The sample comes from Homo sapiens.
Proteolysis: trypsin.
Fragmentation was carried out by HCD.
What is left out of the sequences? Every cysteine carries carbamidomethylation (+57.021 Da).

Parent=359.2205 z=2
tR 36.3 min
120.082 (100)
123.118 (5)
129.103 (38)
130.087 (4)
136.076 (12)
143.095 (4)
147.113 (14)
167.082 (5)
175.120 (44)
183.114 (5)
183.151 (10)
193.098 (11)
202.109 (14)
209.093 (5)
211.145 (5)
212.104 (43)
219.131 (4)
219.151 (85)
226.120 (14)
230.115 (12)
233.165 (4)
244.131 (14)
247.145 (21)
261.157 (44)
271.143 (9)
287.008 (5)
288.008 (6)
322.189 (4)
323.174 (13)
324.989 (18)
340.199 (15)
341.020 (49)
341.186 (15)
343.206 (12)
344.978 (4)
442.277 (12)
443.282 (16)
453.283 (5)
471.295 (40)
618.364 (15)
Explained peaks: {"147.113": "y1+", "261.157": "y2+", "471.295": "y4+", "618.364": "y5+", "247.145": "b2+", "129.103": "y1-H2O+", "130.087": "y1-NH3+", "244.131": "y2-NH3+", "340.199": "y3-H2O+", "341.186": "y3-NH3+", "453.283": "y4-H2O+", "219.151": "a2+", "183.151": "internal-LP-CO", "211.145": "internal-LP", "212.104": "internal-PN", "120.082": "imm F"}
Ranked matches:
1. VFLPNK [95%]
Modified residues: none | Precursor error: +6.0 ppm | Share of listed intensity explained: 62% | Backbone bonds with an ion: 4 of 5